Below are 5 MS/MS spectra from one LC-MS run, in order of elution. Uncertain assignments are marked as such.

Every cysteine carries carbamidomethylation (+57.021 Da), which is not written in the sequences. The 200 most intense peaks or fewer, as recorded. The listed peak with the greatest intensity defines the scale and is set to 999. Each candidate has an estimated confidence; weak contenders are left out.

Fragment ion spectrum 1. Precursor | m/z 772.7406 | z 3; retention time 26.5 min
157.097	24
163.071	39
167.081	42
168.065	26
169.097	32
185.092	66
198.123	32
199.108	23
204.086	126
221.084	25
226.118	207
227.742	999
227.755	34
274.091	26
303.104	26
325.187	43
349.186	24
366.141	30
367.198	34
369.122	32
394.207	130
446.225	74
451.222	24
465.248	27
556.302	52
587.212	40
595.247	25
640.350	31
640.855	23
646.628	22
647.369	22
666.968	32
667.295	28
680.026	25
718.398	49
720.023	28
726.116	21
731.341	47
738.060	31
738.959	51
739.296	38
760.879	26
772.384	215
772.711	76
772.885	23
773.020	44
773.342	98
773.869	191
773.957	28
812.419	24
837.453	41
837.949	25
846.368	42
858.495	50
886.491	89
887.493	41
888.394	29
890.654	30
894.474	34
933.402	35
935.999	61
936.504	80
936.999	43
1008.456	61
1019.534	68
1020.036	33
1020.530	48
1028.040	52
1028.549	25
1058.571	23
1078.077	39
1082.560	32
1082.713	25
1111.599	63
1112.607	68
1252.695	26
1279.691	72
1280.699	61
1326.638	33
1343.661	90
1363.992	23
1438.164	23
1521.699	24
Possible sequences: {"RPPPAQAPAPQPAPQPAPTPSVGS": "highly likely, 90%"}
Mods: none
Error: -1.0 ppm
Specificity: one end was not made by the enzyme
Matched peaks: y2 = 163.071, y5 = 446.225, y9 = 812.419, b6 = 647.369, b7 = 718.398, b9 = 886.491, b11 = 1111.599, b11++ = 556.302, b13 = 1279.691, b13++ = 640.350, b19++ = 935.999, b21++ = 1028.040, a9 = 858.495, b13++ M+1 = 640.855, b9 M+1 = 887.493, b19++ M+1 = 936.504, b19++ M+2 = 936.999, b21++ M+1 = 1028.549, b11 M+1 = 1112.607, b13 M+1 = 1280.699

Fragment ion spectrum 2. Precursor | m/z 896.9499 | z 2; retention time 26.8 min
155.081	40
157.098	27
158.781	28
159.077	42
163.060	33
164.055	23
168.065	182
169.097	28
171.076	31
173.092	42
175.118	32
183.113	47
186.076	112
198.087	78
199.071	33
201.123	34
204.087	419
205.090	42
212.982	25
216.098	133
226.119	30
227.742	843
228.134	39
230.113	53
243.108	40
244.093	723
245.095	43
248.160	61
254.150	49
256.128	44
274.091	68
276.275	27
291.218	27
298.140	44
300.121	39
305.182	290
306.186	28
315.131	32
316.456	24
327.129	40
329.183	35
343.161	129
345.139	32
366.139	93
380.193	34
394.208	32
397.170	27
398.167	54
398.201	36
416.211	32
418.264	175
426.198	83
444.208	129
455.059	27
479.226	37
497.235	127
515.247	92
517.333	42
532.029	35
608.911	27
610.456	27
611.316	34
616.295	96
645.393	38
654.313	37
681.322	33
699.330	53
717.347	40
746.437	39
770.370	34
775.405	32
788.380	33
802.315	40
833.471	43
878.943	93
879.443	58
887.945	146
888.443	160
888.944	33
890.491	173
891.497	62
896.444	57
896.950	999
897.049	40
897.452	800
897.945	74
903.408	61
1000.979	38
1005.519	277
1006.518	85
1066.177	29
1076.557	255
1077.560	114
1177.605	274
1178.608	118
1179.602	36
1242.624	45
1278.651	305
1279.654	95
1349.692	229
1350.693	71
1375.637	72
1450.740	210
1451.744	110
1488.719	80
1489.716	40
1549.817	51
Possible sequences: {"N[Deamidated]QVTATTADGSTQVIGTK": "almost certain, 98%"}
Mods: deamidation on N1
Error: +0.1 ppm
Matched peaks: y2 = 248.160, y3 = 305.182, y4 = 418.264, y5 = 517.333, y6 = 645.393, y7 = 746.437, y8 = 833.471, y9 = 890.491, y10 = 1005.519, y11 = 1076.557, y12 = 1177.605, y13 = 1278.651, y14 = 1349.692, y15 = 1450.740, y16 = 1549.817, y16++ = 775.405, b2 = 244.093, b3 = 343.161, b4 = 444.208, b5 = 515.247, b6 = 616.295, b7 = 717.347, b8 = 788.380, b9 = 903.408, b14 = 1375.637, b15 = 1488.719, b4-H2O = 426.198, b5-H2O = 497.235, b7-H2O = 699.330, b8-H2O = 770.370, a2 = 216.098, a4 = 416.211, prec-H2O++ = 887.945, prec++ = 896.950, int(TA-H2O) = 155.081, int(GT) = 159.077, int(TA) = 173.092, int(VT-H2O) = 183.113, int(VT) = 201.123, int(QV) = 228.134, int(TQ) = 230.113, int(QVT) = 329.183, int(TADG) = 345.139, b2 M+1 = 245.095, y3 M+1 = 306.186, prec-H2O++ M+1 = 888.443, prec-H2O++ M+2 = 888.944, y9 M+1 = 891.497, prec++ M+1 = 897.452, prec++ M+2 = 897.945, y10 M+1 = 1006.518, y11 M+1 = 1077.560, y12 M+1 = 1178.608, y12 M+2 = 1179.602, y13 M+1 = 1279.654, y14 M+1 = 1350.693, y15 M+1 = 1451.744, b15 M+1 = 1489.716

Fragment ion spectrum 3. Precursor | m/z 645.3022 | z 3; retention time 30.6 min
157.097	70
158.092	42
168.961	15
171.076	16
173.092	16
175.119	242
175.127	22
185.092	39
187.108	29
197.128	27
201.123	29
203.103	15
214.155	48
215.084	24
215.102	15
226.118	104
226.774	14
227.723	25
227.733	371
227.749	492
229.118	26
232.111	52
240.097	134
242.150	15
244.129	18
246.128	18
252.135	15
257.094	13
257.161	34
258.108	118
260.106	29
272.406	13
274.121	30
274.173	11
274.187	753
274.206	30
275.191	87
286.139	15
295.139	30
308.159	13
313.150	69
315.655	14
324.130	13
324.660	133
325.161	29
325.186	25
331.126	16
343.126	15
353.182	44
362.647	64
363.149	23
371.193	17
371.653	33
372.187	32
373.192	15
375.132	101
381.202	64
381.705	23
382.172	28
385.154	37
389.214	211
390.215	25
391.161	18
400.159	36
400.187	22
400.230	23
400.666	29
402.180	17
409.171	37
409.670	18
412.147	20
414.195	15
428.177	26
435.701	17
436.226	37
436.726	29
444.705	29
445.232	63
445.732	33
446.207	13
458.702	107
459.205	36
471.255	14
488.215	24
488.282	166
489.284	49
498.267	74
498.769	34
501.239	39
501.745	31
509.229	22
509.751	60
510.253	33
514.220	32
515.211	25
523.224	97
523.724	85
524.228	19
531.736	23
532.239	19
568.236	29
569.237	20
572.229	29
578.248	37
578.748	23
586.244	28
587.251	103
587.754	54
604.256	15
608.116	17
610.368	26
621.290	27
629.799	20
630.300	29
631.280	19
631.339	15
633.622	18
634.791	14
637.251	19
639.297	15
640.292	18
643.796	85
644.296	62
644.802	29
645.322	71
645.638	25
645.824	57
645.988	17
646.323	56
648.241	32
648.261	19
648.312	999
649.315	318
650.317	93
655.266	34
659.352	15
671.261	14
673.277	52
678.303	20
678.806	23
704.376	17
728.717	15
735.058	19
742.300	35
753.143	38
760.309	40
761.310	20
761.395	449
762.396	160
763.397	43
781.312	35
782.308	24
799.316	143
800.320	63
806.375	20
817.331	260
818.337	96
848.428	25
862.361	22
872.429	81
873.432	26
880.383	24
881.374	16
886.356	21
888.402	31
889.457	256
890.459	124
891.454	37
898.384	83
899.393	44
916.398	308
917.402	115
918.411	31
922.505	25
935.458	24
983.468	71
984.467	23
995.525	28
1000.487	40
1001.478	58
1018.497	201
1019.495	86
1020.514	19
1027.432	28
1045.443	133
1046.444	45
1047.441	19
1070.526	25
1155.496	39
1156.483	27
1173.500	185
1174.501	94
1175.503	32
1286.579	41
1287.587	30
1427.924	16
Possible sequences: {"SPQSN[Deamidated]GTSGVEQICVDVR": "almost certain, 98%"}
Mods: deamidation on N5
Error: +0.0 ppm
Matched peaks: y1 = 175.119, y2 = 274.187, y3 = 389.214, y4 = 488.282, y5 = 648.312, y5++ = 324.660, y6 = 761.395, y6++ = 381.202, y7 = 889.457, y7++ = 445.232, y8 = 1018.497, y8++ = 509.751, b2 = 185.092, b3 = 313.150, b5 = 515.211, b6 = 572.229, b7 = 673.277, b8 = 760.309, b9 = 817.331, b10 = 916.398, b11 = 1045.443, b12 = 1173.500, b13 = 1286.579, y1-NH3 = 158.092, y2-NH3 = 257.161, y3-NH3 = 372.187, y4-NH3 = 471.255, y5-H2O = 630.300, y5-NH3 = 631.280, y5-H2O++ = 315.655, y7-NH3 = 872.429, y7-H2O++ = 436.226, y8-H2O = 1000.487, y8-NH3 = 1001.478, y8-NH3++ = 501.239, b3-H2O = 295.139, b4-H2O = 382.172, b7-H2O = 655.266, b8-H2O = 742.300, b9-H2O = 799.316, b10-H2O = 898.384, b11-H2O = 1027.432, b12-H2O = 1155.496, b12-NH3 = 1156.483, a2 = 157.097, a10 = 888.402, prec-H2O+++ = 639.297, int(VD-CO) = 187.108, int(VE-CO) = 201.123, int(QI-CO) = 214.155, int(VD) = 215.102, int(PQ) = 226.118, int(VE) = 229.118, int(CV-CO) = 232.111, int(EQ-H2O) = 240.097, int(QI) = 242.150, int(SGV) = 244.129, int(IC-CO) = 246.128, int(EQ) = 258.108, int(CV) = 260.106, int(IC) = 274.121, int(GVE) = 286.139, int(QSN[Deamidated]) = 331.126, int(EQI-H2O) = 353.182, int(EQI) = 371.193, int(ICV) = 373.192, int(CVD) = 375.132, int(QIC) = 402.180, int(GVEQ) = 414.195, int(PQSN[Deamidated]) = 428.177, int(ICVD) = 488.215, int(PQSN[Deamidated]GT) = 586.244, y2 M+1 = 275.191, y5++ M+1 = 325.161, y6++ M+1 = 381.705, y3 M+1 = 390.215, y7-H2O++ M+1 = 436.726, y7++ M+1 = 445.732, y4 M+1 = 489.284, y8-NH3++ M+1 = 501.745, y8++ M+1 = 510.253, y5 M+1 = 649.315, y5 M+2 = 650.317, b8 M+1 = 761.310, y6 M+1 = 762.396, y6 M+2 = 763.397, b9-H2O M+1 = 800.320, b9 M+1 = 818.337, y7-NH3 M+1 = 873.432, y7 M+1 = 890.459, b10-H2O M+1 = 899.393, b10 M+1 = 917.402, b10 M+2 = 918.411, y8 M+1 = 1019.495, b11 M+1 = 1046.444, b11 M+2 = 1047.441, b12 M+1 = 1174.501, b12 M+2 = 1175.503, b13 M+1 = 1287.587

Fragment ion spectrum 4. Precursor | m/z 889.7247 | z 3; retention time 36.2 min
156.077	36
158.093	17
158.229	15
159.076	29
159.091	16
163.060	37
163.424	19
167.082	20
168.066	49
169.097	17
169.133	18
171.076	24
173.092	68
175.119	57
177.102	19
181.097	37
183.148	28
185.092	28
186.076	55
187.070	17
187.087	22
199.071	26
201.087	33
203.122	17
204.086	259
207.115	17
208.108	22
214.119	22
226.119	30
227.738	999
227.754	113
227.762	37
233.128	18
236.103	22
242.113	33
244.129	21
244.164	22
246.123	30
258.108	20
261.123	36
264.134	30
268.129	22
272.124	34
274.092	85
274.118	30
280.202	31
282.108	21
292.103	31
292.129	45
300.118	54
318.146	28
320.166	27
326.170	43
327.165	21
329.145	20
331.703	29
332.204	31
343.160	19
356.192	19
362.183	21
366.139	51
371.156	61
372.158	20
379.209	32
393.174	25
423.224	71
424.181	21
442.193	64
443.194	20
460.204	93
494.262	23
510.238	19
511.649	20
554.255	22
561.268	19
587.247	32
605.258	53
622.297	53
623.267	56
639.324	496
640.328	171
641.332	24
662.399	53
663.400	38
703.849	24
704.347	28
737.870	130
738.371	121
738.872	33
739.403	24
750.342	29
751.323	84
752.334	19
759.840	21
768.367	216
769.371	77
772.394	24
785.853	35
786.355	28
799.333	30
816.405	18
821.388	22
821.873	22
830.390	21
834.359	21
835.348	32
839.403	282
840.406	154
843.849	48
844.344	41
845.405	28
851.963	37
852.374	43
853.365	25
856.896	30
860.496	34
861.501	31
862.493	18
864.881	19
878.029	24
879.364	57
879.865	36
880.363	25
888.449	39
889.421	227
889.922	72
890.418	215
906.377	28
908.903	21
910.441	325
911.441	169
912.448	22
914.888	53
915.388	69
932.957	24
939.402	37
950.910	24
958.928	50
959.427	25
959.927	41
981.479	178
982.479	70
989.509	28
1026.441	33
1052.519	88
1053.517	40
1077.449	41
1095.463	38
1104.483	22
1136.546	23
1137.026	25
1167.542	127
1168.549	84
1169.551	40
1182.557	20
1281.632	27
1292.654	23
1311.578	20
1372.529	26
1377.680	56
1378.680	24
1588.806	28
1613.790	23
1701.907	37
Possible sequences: {"ESTAAYQTSSS[Phospho]PPIDAAAAEPYGFR": "highly likely, 95%"}
Mods: phosphorylation on S11
Error: -0.6 ppm
Matched peaks: y1 = 175.119, y3 = 379.209, y5 = 639.324, y5++ = 320.166, y6 = 768.367, y7 = 839.403, y8 = 910.441, y9 = 981.479, y10 = 1052.519, y11 = 1167.542, y13 = 1377.680, y14++ = 737.870, y16++ = 864.881, y18++ = 958.928, y20++ = 1104.483, b5 = 460.204, b6 = 623.267, b7 = 751.323, b8 = 852.374, b9 = 939.402, b10 = 1026.441, y1-NH3 = 158.093, y3-NH3 = 362.183, y5-NH3 = 622.297, y7-H2O = 821.388, b2-H2O = 199.071, b3-H2O = 300.118, b4-H2O = 371.156, b5-H2O = 442.193, b6-H2O = 605.258, b8-H2O = 834.359, b8-NH3 = 835.348, b11-H3PO4 = 1095.463, int(DA-CO) = 159.076, int(TA) = 173.092, int(DA) = 187.070, int(AE) = 201.087, int(AAA) = 214.119, int(TAA-H2O) = 226.119, int(PY-CO) = 233.128, int(TAA) = 244.129, int(DAA) = 258.108, int(PY) = 261.123, int(YQ-CO) = 264.134, int(AAE) = 272.124, int(YQ) = 292.129, int(PYG) = 318.146, int(PID) = 326.170, int(DAAA) = 329.145, int(AAAE) = 343.160, int(YQT) = 393.174, int(PPID) = 423.224, int(PPIDA) = 494.262, b4-H2O M+1 = 372.158, b5-H2O M+1 = 443.194, y5 M+1 = 640.328, y5 M+2 = 641.332, y14++ M+1 = 738.371, y14++ M+2 = 738.872, y6 M+1 = 769.371, y7 M+1 = 840.406, y8 M+1 = 911.441, y8 M+2 = 912.448, y18++ M+1 = 959.427, y18++ M+2 = 959.927, y9 M+1 = 982.479, y10 M+1 = 1053.517, y11 M+1 = 1168.549, y11 M+2 = 1169.551, y13 M+1 = 1378.680

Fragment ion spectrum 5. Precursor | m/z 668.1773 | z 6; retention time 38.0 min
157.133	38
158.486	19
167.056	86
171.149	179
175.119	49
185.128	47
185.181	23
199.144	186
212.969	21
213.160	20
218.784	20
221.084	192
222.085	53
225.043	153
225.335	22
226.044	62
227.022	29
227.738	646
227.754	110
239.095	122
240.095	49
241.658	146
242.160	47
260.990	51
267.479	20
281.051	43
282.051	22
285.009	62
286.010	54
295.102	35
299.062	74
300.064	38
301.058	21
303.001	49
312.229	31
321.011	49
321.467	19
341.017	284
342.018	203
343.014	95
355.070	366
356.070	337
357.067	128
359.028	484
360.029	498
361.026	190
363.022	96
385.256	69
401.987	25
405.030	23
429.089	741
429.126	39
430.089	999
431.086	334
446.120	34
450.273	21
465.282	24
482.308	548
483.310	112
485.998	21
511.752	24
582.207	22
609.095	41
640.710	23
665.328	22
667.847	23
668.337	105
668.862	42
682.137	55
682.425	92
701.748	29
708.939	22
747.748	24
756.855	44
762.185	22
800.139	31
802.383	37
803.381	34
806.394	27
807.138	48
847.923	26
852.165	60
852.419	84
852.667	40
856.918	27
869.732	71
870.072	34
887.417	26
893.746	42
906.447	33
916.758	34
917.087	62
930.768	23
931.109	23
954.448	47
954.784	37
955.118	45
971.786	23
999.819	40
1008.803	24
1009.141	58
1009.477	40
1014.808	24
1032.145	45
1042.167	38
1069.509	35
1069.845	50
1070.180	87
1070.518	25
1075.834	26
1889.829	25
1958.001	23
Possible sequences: {"VVLAETTNAHATLTGLHYYHQDWSHAAAYVTVPPLR isolated at M+1": "about even, 60%", "anything else": "about even, 40%"}
Matched peaks: y1 = 175.119, y3 = 385.256, y4 = 482.308, y4++ = 241.658, y6 = 682.425, b2 = 199.144, b3 = 312.229, y4-NH3 = 465.282, a2 = 171.149, y4++ M+1 = 242.160, y4 M+1 = 483.310

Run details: The protease used was trypsin. For these spectra the fragmentation method was HCD.